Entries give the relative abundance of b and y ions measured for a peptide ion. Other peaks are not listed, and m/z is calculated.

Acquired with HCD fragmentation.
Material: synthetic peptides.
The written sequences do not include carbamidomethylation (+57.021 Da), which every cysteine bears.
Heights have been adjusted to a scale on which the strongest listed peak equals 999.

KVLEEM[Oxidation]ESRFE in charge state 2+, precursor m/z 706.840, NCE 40
148.060 135 y1
228.171 285 b2
295.129 215 y2
341.255 152 b3
451.230 194 y3
538.262 999 y4
667.305 289 y5
814.340 161 y6
943.383 183 y7
1072.425 142 y8
1185.509 202 y9
1284.578 97 y10

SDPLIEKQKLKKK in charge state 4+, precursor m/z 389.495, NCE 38
147.113 916 y1
203.066 999 b2
275.208 781 y2
300.119 94 b3
386.774 61 y6(2+)
403.303 421 y3
450.821 325 y7(2+)
451.638 74 y11(3+)
515.343 402 y8(2+)
516.387 386 y4
571.885 575 y9(2+)
628.427 424 y10(2+)
644.482 413 y5
772.540 303 y6
900.635 280 y7
1029.678 267 y8

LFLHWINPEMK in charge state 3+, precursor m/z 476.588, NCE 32
147.113 440 y1
252.628 321 y4(2+)
261.160 167 b2
278.153 741 y2
407.196 102 y3
504.249 999 y4
527.761 920 y8(2+)
584.303 337 y9(2+)
618.292 485 y5
657.837 187 y10(2+)
697.382 161 b5
731.376 351 y6
917.455 999 y7
1054.514 241 y8

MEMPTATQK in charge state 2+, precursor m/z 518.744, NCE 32
147.113 43 y1
261.090 999 b2
274.656 3 y5(2+)
275.171 45 y2
323.182 190 y6(2+)
376.219 93 y3
388.702 75 y7(2+)
392.131 55 b3
447.256 64 y4
548.304 90 y5
645.357 899 y6
776.397 390 y7
905.440 127 y8

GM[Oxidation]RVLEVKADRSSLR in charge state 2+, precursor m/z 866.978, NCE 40
175.119 842 y1
288.203 100 y2
361.165 115 b3
375.235 150 y3
462.267 980 y4
516.301 89 y9(2+)
618.368 999 y5
637.365 131 y11(2+)
686.899 150 y12(2+)
702.360 76 b6
1031.596 90 y9